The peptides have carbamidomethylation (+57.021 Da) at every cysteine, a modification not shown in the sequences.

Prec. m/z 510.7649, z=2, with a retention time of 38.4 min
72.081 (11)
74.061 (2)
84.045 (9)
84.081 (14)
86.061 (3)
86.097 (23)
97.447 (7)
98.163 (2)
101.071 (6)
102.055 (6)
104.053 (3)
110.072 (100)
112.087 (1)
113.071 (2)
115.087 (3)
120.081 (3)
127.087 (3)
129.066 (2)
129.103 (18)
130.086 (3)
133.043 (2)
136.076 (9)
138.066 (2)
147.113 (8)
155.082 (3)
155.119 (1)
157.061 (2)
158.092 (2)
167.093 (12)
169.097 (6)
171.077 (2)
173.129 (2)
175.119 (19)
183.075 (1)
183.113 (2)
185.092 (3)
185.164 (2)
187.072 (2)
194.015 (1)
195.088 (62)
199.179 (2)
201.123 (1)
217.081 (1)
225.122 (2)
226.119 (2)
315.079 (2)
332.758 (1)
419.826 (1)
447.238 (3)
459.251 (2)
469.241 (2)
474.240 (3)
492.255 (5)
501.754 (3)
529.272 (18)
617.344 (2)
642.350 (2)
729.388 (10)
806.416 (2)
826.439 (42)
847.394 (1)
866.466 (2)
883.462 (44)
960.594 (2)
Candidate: HGPSLPQER
Match probability: 0.99
PTMs: none; Formula: C43H69N15O14; Calculated monoisotopic mass: 1019.5148 Da; Explained intensity: 74%; Source protein: Capping protein-inhibiting regulator of actin dynamics (Cracd, Q5PR69); Position in protein: 963-971; Protein's organism: Mus musculus
Interpreted peaks: y1 175.119, y4 529.272, y5 642.350, y6 729.388, y7 826.439, y8 883.462, b2 195.088, b5 492.255, y1-NH3 158.092, b5-H2O 474.240, a2 167.093, p-H2O^2 501.754, int GP-CO 127.087, int GP 155.082, int SL-CO 173.129, int SL-H2O 183.113, int PS 185.092, int SL 201.123, int PQ 226.119, immonium E-H2O 84.045, immonium L/I 86.097, immonium Q 101.071, immonium E 102.055, immonium H 110.072, immonium R-NH3 112.087

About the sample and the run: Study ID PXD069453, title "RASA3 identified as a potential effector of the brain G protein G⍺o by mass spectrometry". The sample originates from Mus musculus. Recorded for this sample: material: whole brain lysate immunoprecipitate; treatment: anti-Gαo IP, GTPγS; dose: 100 µM nucleotide; extract: gel plug in-gel tryptic digest. Cleavage enzyme: trypsin. Instrument: Q Exactive Plus (fragmentation by HCD).